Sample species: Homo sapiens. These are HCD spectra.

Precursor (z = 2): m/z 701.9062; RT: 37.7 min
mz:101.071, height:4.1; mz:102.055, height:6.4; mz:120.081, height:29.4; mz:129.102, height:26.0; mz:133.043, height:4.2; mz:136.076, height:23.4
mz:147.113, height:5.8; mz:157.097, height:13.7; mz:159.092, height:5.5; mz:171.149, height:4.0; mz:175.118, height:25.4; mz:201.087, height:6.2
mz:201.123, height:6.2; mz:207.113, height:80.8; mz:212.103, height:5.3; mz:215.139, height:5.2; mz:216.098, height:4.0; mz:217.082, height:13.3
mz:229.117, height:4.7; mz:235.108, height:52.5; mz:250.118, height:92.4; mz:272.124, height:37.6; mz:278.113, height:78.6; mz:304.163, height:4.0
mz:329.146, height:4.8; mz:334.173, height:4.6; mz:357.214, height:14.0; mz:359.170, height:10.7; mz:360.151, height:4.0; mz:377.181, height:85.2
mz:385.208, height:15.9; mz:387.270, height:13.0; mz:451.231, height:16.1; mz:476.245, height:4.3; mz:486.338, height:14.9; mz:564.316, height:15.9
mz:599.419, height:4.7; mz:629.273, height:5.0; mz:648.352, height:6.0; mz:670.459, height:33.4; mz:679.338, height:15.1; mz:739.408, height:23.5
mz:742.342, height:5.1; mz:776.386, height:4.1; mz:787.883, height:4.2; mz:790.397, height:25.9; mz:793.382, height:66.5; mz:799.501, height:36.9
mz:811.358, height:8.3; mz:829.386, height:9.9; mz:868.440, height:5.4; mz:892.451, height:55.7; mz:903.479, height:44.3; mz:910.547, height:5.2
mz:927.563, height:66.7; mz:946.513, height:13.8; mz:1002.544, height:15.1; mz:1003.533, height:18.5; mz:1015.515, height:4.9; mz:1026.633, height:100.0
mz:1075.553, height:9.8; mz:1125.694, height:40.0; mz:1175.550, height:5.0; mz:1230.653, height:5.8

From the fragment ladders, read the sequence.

The precursor at m/z 701.9062 with charge 2+ has a neutral mass of 1401.798 Da.

y ladder, starting at 19.018 for water plus a proton, read from the C-terminus:
y1 175.118: +156.100 = R
y3 387.270: +212.152 = a gap, perhaps L/I + V
y4 486.338: +99.068 = V
y5 599.419: +113.081 = L/I
y6 670.459: +71.040 = A
y7 799.501: +129.042 = E
y8 927.563: +128.062 = Q
y9 1026.633: +99.070 = V
y10 1125.694: +99.061 = V
What remains between the final y ion and the whole peptide (MH+)? 277.11 = a gap, perhaps N + Y

From the N-terminus, the b series, with one proton (1.007) as its origin:
b2 278.113: +277.106 = a gap, perhaps N + Y
b3 377.181: +99.068 = V
b4 476.245: +99.064 = V

That gives [277.106 Da]VVQEALV[212.152 Da]R; these steps do not settle the rest. L is written for L/I.

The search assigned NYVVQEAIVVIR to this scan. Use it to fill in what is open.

NY accounts for the 277.106 gap (calc. 277.106).
VI accounts for the 212.152 gap (calc. 212.152).
The whole peptide comes to 1401.798 Da, against 1401.798 measured.

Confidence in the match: 99%
Peak identities:
101.071 Q immonium
102.055 E immonium
136.076 Y immonium
175.118 y1
201.087 int. EA
250.118 a2
278.113 b2
329.146 int. QEA
359.170 b3-H2O
360.151 b3-NH3
377.181 b3
387.270 y3
476.245 b4
486.338 y4
599.419 y5
670.459 y6
799.501 y7
927.563 y8
1026.633 y9
1125.694 y10